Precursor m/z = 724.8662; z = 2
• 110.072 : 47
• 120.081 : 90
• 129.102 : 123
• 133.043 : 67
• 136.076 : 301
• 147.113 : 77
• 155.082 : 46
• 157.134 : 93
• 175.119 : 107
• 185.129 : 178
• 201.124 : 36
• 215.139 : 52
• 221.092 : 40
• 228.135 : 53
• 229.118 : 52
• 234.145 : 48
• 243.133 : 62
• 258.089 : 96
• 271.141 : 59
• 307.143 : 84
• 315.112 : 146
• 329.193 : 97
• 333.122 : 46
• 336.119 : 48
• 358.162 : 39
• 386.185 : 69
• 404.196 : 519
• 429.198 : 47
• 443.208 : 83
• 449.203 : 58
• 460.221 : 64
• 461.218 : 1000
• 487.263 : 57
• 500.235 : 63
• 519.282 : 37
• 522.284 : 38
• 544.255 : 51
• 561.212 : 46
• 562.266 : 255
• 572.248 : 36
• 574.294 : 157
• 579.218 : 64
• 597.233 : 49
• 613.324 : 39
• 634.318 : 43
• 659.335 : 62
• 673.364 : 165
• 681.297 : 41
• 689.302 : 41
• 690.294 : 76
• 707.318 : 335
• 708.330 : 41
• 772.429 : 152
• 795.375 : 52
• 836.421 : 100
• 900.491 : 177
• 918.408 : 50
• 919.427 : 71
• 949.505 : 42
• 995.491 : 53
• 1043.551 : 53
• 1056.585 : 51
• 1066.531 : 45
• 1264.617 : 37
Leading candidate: IAADELIGM[+15.9949]GEVSK 90%
Calculated mass: 1447.7228 Da; Precursor error: -3.4 ppm; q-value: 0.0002; Source protein: Vesicle-fusing ATPase (Esi_0090_0056, D8LTY3); Position in protein: 571-584; Species: Ectocarpus siliculosus; Precursor neutral mass: 1447.718 Da
Labelled peaks:
129.102 y(1)-18
147.113 y(1)
157.134 a(2)
185.129 b(2)
234.145 y(2)
500.235 b(5)
519.282 y(5)
613.324 b(6)
659.335 y(7)-64
836.421 y(8)
949.505 y(9)
1264.617 y(12)
Apparently also in the isolation window: LDYGVQVVSGTPGR (2+), giving y(1) 175.119, b(2) 229.118, y(3) 329.193, b(4) 449.203, y(5) 487.263, y(6) 574.294, y(7) 673.364, y(8) 772.429, y(9) 900.491, y(11) 1056.585

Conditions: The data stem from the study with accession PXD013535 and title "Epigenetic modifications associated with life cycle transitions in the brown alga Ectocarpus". Sampled organism(s): Ectocarpus siliculosus. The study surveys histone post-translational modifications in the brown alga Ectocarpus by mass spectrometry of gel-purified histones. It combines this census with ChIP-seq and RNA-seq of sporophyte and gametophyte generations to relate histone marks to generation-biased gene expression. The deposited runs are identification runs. Sample details: strain: Ec32; material: histones from isolated nuclei; extract: acid-extracted histones, SDS-PAGE gel band, protease digest. Protein digestion was performed with trypsin. Fragment spectra were generated by HCD and measured on Q Exactive HF-X.